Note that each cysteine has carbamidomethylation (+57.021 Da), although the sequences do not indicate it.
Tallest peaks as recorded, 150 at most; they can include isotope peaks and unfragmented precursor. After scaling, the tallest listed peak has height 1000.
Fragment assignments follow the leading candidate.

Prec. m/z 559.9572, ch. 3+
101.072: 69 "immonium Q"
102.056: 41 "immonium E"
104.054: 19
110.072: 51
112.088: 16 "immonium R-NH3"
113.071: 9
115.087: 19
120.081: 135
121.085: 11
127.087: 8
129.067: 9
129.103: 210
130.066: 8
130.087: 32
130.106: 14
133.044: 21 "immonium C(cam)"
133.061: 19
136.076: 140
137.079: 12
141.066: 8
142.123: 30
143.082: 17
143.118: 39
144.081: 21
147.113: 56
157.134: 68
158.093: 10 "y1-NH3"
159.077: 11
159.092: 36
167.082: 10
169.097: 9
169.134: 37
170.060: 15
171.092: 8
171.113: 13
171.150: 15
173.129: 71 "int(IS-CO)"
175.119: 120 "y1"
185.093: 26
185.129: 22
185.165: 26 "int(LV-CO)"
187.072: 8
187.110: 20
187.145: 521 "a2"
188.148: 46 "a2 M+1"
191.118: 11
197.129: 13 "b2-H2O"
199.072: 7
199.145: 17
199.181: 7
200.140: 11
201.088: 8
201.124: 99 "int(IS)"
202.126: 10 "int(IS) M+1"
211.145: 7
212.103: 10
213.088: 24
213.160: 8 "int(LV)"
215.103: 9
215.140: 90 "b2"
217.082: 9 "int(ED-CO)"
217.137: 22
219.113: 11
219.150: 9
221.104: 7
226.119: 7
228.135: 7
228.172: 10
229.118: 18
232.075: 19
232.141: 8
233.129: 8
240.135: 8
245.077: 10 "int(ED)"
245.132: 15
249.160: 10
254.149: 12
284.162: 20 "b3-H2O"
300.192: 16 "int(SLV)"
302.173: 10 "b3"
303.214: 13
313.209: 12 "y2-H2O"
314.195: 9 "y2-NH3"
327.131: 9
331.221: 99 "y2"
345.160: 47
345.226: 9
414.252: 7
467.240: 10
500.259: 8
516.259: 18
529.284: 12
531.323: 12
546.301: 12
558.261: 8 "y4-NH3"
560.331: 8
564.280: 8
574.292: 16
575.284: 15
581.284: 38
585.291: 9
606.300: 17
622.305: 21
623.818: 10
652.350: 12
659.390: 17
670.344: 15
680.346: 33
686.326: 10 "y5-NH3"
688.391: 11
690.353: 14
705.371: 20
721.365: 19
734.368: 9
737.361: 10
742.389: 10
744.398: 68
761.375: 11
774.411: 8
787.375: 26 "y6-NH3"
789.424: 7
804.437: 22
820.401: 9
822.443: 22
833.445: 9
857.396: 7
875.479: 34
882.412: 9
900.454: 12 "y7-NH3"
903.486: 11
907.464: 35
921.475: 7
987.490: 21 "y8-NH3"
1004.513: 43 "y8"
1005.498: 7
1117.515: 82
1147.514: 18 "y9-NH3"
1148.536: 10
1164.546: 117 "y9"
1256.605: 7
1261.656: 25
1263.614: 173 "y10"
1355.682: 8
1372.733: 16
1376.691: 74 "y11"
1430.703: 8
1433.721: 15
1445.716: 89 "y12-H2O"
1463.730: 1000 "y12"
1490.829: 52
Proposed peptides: {"TISLVCSLTQEDRR": "99%"}
Mods: only the fixed ones
Elemental formula: C68H120N22O25S
Theoretical neutral mass: 1676.8516 Da
Precursor mass error: -1.1 ppm
Share of listed intensity explained: 55%
Residues whose order the peaks leave open: T1-I2, S7-D12

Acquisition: Source organism: Trypanosoma brucei. Sample conditions: material: cells; time: bloodstream form. Peptides were generated by digestion with trypsin. Instrument = Q Exactive. Charge deconvolution was applied to those fragments whose charge was readable.